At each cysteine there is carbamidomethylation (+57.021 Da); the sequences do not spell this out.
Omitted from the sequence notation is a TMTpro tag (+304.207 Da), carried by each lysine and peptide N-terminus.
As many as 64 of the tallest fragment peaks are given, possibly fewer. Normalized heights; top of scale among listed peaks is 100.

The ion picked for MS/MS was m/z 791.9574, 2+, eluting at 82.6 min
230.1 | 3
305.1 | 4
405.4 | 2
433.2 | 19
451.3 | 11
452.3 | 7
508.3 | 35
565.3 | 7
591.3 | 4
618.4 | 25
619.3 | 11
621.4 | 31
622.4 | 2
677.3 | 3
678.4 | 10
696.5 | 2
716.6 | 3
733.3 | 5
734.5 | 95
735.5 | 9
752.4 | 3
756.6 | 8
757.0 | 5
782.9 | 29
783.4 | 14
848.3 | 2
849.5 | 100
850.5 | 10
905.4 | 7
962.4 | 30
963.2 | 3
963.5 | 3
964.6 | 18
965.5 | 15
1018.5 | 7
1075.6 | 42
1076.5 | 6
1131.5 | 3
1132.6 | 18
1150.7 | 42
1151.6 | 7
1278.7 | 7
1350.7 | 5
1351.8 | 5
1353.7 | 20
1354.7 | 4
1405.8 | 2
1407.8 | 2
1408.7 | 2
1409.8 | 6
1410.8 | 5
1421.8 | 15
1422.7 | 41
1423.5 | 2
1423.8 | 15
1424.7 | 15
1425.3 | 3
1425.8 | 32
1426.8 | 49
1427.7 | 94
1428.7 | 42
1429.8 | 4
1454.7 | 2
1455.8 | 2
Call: QWDDILGK, 99%
PTMs: only the fixed ones
Calculated mass: 1581.9012 Da
Error: -0.6 ppm
Backbone bonds with an ion: 7 of 7
Neutral mass: 1581.900 Da
Fragment matches: 849.5 = y5, 734.5 = y4, 1075.6 = b6, 1150.7 = y7, 508.3 = y2, 621.4 = y3, 962.4 = b5, 782.9 = p-H2O++, 433.2 = b1, 964.6 = y6, 1132.6 = b7, 451.3 = y1, 850.5 = y5 iso1, 735.5 = y4 iso1, 1151.6 = y7 iso1, 1076.5 = b6 iso1, 591.3 = a2, 622.4 = y3 iso1, 405.4 = a1

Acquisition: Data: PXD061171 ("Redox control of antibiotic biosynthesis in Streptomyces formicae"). Material from Streptomyces formicae was analysed. The sample: material: whole-cell biomass; medium: SFM agar; time: 5 days growth. The enzyme used for digestion was trypsin. Which instrument and fragmentation? Orbitrap Eclipse and CID. The fragment scans are low resolution (about ±0.5 m/z).